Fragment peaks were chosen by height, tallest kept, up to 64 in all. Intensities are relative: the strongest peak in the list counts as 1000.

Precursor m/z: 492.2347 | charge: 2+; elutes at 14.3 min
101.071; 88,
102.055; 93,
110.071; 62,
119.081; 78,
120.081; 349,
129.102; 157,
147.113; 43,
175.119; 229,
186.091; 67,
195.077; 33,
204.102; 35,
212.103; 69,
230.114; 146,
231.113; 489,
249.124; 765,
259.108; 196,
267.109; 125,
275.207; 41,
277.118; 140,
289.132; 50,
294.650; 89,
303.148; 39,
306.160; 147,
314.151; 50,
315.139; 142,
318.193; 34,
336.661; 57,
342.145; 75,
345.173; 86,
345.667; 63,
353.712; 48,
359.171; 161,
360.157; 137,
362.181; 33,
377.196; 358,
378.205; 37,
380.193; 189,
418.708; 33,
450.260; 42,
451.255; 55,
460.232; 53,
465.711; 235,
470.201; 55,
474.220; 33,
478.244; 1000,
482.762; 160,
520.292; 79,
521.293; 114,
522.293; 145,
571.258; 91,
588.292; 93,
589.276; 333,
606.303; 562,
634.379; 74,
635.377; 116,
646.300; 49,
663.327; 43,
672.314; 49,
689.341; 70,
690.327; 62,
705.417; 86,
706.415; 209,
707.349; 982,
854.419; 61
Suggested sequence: EFTQTAMR (0.99)
PTMs: none
Elemental formula: C41H66N12O14S
Calculated monoisotopic mass: 982.4542 Da
Cleavages seen: 7 of 7
Source protein: Uncharacterized protein (Amuc_2112, B2UPP3)
Location: 696-703
Observed mass: 982.455 Da
Order taken from the database: none
Peak labels: imm(Q) (101.071), a(1) (102.055), imm(F) (120.081), y(1) (175.119), internal-TQ-H2O (212.103), internal-TQ (230.114), y(4)-NH3^2 (231.113), a(2) (249.124), b(2)-H2O (259.108), b(2) (277.118), y(2)-NH3 (289.132), y(5)-H2O^2 (294.650), y(2) (306.160), y(6)-H2O^2 (345.173), y(6)-NH3^2 (345.667), b(3)-H2O (360.157), y(3) (377.196), y(7)-H2O^2 (418.708), y(4)-H2O (460.232), y(4) (478.244), y(5)-H2O (588.292), y(5)-NH3 (589.276), y(5) (606.303), y(6)-H2O (689.341), y(6)-NH3 (690.327), y(6) (707.349), y(7) (854.419)

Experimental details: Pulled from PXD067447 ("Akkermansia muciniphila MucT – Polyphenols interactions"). The sample under study is from Akkermansia muciniphila ATCC BAA-835. Conditions of this sample: strain: MucT (ATCC BAA-835); material: cells; medium: basal medium; treatment: vehicle control; time: 12 h. Proteins were subjected to digestion with trypsin. These are HCD spectra acquired on Orbitrap Exploris 480.